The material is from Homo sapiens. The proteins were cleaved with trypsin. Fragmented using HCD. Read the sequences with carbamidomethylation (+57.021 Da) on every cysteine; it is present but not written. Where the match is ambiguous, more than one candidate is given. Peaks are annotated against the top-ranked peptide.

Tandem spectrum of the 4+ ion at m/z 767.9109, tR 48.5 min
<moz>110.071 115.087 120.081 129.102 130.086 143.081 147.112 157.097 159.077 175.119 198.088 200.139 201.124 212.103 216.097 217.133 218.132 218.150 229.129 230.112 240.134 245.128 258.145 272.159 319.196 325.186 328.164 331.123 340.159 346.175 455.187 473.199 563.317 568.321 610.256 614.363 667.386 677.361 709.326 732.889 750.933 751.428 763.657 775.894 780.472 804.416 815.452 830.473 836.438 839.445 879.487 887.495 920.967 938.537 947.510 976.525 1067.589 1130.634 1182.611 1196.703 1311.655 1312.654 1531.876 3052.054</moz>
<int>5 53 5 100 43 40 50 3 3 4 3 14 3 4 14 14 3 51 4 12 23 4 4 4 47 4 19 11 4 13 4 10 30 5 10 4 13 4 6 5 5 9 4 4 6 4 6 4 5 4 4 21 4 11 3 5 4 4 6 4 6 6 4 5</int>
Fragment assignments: 147.112 y1 +K | 218.150 y2 +A | 319.196 y3 +T | 563.317 y5 +PF | 677.361 y6 +N | 887.495 y8 +PL | 1130.634 y10 +SR | 750.933 y14++ | 815.452 y15++ +E | 879.487 y16++ +K | 667.386 y18+++ +LE | 143.081 b2 +AA | 230.112 b3 +S | 473.199 b5 +QD | 610.256 b6 +H | 709.326 b7 +V | 1182.611 b11 | 1311.655 b12 +E | 129.102 y1-H2O | 130.086 y1-NH3 | 200.139 y2-H2O | 201.124 y2-NH3 | 212.103 b3-H2O | 340.159 b4-H2O | 455.187 b5-H2O | 775.894 b14-H2O++ | 115.087 a2 | 763.657 parent-NH3++++ | 159.077 AS internal | 198.088 SQ-H2O internal | 216.097 SQ internal | 217.133 PF-CO internal | 240.134 EK-H2O internal | 245.128 PF internal | 258.145 EK internal | 272.159 SAI internal | 325.186 PLN internal | 328.164 PFT-H2O internal | 331.123 SQD internal | 346.175 PFT internal | 110.071 imm. H | 120.081 imm. F | 1312.654 b12 isotope
Peptide: AASQDHVRGFLEKESAIVSRPLNPFTAK (confidence 0.99)
Mods: none | Error: -1.9 ppm | Explained intensity: 87% | Backbone bonds with an ion: 17 of 27 | Species: Homo sapiens | Observed mass: 3067.614 Da | Residues the ladder does not order: Q4-D5, R8-F10, S15-V18, S19-R20, P21-L22, P24-F25